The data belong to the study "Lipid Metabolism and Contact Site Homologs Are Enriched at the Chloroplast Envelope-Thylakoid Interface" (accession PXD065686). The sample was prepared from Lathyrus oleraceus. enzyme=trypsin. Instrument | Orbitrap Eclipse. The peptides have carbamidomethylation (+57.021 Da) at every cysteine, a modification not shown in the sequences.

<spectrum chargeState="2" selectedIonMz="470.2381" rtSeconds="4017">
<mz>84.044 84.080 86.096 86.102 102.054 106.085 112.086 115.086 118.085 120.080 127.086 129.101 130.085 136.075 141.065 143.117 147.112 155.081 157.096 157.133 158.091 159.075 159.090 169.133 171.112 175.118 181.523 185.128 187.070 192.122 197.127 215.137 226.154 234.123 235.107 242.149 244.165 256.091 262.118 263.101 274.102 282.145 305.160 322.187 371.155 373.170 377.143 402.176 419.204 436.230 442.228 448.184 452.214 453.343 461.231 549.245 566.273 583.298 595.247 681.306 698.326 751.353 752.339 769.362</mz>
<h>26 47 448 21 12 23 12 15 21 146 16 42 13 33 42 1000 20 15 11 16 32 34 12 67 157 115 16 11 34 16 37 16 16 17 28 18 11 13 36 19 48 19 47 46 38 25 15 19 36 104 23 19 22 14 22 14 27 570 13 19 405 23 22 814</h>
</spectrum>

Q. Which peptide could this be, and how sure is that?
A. {"GLADFNFR": 0.99}

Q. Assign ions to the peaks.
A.
175.118 → y1
322.187 → y2
436.230 → y3
583.298 → y4
698.326 → y5
769.362 → y6
171.112 → b2
242.149 → b3
158.091 → y1-NH3
305.160 → y2-NH3
419.204 → y3-NH3
566.273 → y4-NH3
751.353 → y6-H2O
752.339 → y6-NH3
143.117 → a2
461.231 → precursor-H2O^2
157.133 → internal LA-CO
159.075 → internal AD-CO
185.128 → internal LA
187.070 → internal AD
234.123 → internal FN-CO
235.107 → internal DF-CO
262.118 → internal FN
263.101 → internal DF
377.143 → internal DFN
448.184 → internal ADFN
86.096 → immonium L/I
112.086 → immonium R-NH3
120.080 → immonium F

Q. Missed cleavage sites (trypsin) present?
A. Missed sites: 0.